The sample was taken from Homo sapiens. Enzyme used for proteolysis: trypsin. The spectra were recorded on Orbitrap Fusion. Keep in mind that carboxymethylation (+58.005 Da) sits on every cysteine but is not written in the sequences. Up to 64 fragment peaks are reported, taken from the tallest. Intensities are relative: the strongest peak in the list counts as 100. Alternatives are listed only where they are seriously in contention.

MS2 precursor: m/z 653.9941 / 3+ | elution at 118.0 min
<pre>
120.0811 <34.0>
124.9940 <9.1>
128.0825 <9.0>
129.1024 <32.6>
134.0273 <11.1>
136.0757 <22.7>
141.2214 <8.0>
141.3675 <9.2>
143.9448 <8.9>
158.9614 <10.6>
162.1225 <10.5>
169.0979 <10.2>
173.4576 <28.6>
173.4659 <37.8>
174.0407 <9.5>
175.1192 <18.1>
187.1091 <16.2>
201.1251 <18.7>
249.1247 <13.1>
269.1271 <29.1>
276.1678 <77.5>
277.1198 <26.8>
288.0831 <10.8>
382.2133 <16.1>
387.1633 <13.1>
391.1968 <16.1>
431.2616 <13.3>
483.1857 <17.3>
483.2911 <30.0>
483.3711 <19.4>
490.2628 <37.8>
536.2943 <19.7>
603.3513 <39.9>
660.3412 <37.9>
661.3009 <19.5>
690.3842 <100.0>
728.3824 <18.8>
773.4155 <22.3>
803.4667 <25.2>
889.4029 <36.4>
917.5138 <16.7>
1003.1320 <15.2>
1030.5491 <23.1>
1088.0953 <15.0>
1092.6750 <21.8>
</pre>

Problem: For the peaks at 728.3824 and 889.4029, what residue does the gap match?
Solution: The gap amounts to 161.0205; the matching residue is cysteine (C) with carboxymethylation at residue mass 161.0147.

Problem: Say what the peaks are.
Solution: y1 = 175.1192, y2 = 276.1678, y3 = 391.1968, y4 = 490.2628, y5 = 603.3513, y6 = 690.3842, y7 = 803.4667, y8 = 917.5138, y10++ = 536.2943, b6 = 728.3824, b7 = 889.4029, a2 = 201.1251, int PGN = 269.1271, int PGNL = 382.2133

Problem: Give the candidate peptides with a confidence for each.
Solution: DLKEELCPGNLSLVDTR
Estimated probability: 0.99

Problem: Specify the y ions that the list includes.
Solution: y1, y2, y3, y4, y5, y6, y7, y8 and y10.

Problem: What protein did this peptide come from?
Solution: Lysine-specific demethylase RSBN1L (RSBN1L, Q6PCB5), residues 812 to 828.

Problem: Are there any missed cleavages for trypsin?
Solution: 1 skipped, after K3.

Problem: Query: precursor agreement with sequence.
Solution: The error is -0.7 ppm, given a calculated m/z of 653.9946.